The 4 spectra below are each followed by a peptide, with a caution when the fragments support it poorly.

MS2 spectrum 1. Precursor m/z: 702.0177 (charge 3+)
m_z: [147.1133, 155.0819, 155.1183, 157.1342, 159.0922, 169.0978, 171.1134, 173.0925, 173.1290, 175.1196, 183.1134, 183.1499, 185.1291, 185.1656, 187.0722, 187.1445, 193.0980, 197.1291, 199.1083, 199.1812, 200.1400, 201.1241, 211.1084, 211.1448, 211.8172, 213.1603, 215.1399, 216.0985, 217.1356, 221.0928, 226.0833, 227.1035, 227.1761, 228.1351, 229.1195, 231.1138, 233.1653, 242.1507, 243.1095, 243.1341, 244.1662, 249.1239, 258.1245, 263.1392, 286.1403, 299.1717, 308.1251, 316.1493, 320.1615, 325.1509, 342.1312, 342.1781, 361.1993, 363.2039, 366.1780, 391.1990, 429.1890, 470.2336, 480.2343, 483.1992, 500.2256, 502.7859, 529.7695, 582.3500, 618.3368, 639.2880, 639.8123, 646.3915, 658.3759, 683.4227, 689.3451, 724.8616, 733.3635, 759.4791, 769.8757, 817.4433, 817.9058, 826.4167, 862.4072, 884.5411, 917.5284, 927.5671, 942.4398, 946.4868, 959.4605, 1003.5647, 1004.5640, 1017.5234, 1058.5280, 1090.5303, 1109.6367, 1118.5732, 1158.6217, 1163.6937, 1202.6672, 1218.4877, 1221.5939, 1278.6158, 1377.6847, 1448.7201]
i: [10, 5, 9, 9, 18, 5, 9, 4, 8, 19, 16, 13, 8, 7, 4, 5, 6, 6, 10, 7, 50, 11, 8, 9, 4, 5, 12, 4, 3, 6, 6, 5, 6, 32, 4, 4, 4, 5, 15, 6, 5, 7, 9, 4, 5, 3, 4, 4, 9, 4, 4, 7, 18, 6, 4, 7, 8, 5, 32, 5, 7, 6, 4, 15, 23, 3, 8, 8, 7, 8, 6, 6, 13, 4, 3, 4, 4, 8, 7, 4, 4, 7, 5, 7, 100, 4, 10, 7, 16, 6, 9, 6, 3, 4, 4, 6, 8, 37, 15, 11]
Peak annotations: 159.09 (Imm-W), 171.11 (int. AV), 175.12 (y1), 193.10 (int. GY-CO), 197.13 (int. VP), 199.11 (int. PE-CO), 200.14 (a2), 211.11 (b2-NH3), 221.09 (int. GY), 227.10 (int. PE), 228.14 (b2), 243.11 (int. NQ), 258.12 (int. WA), 263.14 (int. YV), 320.16 (int. VGY), 325.15 (b3-NH3), 342.13 (int. PED), 342.18 (b3), 361.20 (y2), 391.20 (int. AVGY), 429.19 (int. NQW), 470.23 (b4), 480.23 (y7++), 500.23 (int. NQWA), 529.77 (y8++), 618.34 (y4), 639.29 (b5-NH3), 639.81 (y10++), 689.35 (y11++), 724.86 (y12++), 733.36 (y5), 817.91 (y13++), 826.42 (b7), 862.41 (y6), 942.44 (y7-NH3), 959.46 (y7), 1058.53 (y8), 1221.59 (y9), 1278.62 (y10), 1377.68 (y11), 1448.72 (y12)
Leading candidate: NLNQWAVGYVPEDKEWR (moderate, 75%)

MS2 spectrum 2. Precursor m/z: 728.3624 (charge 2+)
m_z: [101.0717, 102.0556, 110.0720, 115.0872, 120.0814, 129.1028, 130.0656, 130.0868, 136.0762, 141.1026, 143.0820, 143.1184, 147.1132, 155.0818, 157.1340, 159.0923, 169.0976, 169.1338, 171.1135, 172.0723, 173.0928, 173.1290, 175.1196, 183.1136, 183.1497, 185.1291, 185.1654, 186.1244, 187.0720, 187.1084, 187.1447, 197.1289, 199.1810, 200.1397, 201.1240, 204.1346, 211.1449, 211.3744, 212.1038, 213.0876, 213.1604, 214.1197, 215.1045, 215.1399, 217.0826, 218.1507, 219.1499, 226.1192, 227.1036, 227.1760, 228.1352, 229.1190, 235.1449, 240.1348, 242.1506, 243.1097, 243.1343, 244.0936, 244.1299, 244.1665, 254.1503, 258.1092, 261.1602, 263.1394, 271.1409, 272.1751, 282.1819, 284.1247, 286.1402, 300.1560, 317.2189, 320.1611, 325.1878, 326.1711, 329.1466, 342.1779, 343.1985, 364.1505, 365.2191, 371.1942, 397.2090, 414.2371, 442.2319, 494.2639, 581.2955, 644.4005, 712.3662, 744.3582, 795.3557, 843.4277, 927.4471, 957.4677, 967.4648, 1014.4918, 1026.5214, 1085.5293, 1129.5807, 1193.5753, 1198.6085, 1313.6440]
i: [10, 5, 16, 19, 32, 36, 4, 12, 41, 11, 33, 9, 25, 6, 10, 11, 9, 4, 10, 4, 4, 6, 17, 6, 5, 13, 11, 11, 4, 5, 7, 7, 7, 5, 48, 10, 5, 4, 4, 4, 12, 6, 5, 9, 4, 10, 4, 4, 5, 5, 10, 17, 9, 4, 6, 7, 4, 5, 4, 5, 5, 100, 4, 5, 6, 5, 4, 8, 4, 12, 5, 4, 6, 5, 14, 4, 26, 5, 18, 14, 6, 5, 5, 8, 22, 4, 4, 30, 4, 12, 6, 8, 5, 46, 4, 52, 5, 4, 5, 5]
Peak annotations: 102.06 (Imm-E), 120.08 (Imm-F), 129.10 (y1-H2O), 130.09 (y1-NH3), 136.08 (Imm-Y), 143.12 (int. GI-CO), 147.11 (y1), 157.13 (int. IA-CO), 171.11 (int. GI), 172.07 (int. GN), 173.09 (a2), 185.13 (int. IA), 186.12 (int. NV-CO), 187.07 (int. EG), 200.14 (y2-H2O), 201.12 (y2-NH3), 214.12 (int. NV), 217.08 (int. SE), 218.15 (y2), 235.14 (int. VY-CO), 242.15 (int. GIA), 243.11 (int. AGN), 258.11 (b3), 263.14 (int. VY), 271.14 (int. GNV), 300.16 (int. EGI), 342.18 (int. AGNV), 343.20 (a4), 364.15 (int. SEF), 365.22 (y3), 371.19 (b4), 414.24 (a5), 442.23 (b5), 494.26 (y4), 581.30 (y5), 712.37 (b8), 744.36 (y6), 843.43 (y7), 957.47 (y8), 1014.49 (y9), 1085.53 (y10), 1198.61 (y11)
Leading candidate: AEGIAGNVYSEFAK (moderate, 75%)

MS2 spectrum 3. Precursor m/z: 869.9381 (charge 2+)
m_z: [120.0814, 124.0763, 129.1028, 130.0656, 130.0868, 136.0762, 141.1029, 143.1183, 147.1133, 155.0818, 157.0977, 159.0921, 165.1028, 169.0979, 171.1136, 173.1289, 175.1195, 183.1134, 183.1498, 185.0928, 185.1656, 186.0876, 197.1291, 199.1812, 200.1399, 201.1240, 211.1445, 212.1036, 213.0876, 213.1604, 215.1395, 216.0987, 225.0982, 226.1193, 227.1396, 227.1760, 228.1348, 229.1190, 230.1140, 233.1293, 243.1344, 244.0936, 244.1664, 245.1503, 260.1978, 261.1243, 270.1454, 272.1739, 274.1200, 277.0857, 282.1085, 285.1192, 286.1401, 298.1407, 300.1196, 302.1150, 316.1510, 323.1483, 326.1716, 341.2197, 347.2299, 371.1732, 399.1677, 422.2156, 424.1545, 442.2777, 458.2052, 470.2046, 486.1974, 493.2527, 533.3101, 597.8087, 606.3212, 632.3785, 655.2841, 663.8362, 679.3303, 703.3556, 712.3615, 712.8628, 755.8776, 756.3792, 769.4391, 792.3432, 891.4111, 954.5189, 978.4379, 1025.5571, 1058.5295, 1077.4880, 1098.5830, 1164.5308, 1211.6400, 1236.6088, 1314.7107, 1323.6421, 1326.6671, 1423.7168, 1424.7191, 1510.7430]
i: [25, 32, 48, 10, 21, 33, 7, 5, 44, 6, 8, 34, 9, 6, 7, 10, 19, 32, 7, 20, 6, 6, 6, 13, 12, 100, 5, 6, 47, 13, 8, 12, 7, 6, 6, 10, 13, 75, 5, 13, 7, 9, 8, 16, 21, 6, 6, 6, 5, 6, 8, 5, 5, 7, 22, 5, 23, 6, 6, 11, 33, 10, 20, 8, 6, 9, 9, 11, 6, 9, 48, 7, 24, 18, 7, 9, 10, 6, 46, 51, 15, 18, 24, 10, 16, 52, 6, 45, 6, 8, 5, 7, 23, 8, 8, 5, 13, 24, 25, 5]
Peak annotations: 129.10 (y1-H2O), 130.09 (y1-NH3), 147.11 (y1), 159.09 (Imm-W), 201.12 (a2), 229.12 (b2), 260.20 (y2), 323.15 (int. GQH), 347.23 (y3), 399.17 (int. PDW), 422.22 (int. GQHV), 470.20 (int. APDW), 486.20 (int. PDWS), 533.31 (y4), 632.38 (y5), 755.88 (y13++), 756.38 (y13++ 13C), 769.44 (y6), 954.52 (y8), 1510.74 (y13)
Leading candidate: DLAPDWSGQHVWSLK (moderate, 75%)

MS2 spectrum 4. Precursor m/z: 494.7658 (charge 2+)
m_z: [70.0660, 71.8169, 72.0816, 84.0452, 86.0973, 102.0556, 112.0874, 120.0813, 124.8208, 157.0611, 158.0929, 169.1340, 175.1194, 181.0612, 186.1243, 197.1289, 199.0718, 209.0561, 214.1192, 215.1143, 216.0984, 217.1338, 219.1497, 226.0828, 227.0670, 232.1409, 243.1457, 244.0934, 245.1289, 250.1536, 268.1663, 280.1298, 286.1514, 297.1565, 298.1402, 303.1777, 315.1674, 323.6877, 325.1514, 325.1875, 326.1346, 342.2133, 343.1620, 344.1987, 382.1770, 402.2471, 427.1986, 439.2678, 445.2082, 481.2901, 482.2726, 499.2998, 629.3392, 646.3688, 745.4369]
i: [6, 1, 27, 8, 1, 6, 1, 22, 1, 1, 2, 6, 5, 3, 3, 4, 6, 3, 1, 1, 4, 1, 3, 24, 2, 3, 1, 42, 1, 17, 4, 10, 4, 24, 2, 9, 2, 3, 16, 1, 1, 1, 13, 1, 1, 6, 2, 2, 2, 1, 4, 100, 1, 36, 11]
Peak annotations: 70.07 (Imm-P), 72.08 (Imm-V), 84.05 (Imm-E-H2O), 102.06 (a1), 112.09 (Imm-R-NH3), 120.08 (Imm-F), 158.09 (y1-NH3), 169.13 (int. PV-CO), 175.12 (y1), 186.12 (int. NV-CO), 197.13 (int. PV), 214.12 (int. NV), 215.11 (y2-NH3), 216.10 (a2), 217.13 (int. FP-CO), 226.08 (b2-H2O), 227.07 (b2-NH3), 232.14 (y2), 244.09 (b2), 245.13 (int. FP), 250.15 (y5++), 268.17 (int. PVA), 286.15 (y3-NH3), 303.18 (y3), 315.17 (a3), 323.69 (y6++), 325.15 (b3-H2O), 325.19 (int. PVAG), 326.13 (b3-NH3), 343.16 (b3), 344.20 (int. VFP), 402.25 (y4), 482.27 (y5-NH3), 499.30 (y5), 629.34 (y6-NH3), 646.37 (y6), 745.44 (y7)
Leading candidate: ENVFPVAGR (moderate, 75%)

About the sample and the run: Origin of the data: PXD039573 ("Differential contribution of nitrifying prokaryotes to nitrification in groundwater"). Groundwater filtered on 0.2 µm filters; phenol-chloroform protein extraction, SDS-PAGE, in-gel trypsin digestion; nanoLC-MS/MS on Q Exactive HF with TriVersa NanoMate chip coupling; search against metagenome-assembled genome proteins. The sample: material: groundwater filter biomass (0.2 µm); setting: karstic carbonate rock aquifer groundwater; extract: phenol-chloroform protein extract, in-gel tryptic digest. The proteins were cleaved with trypsin. Measured on Q Exactive HF (HCD).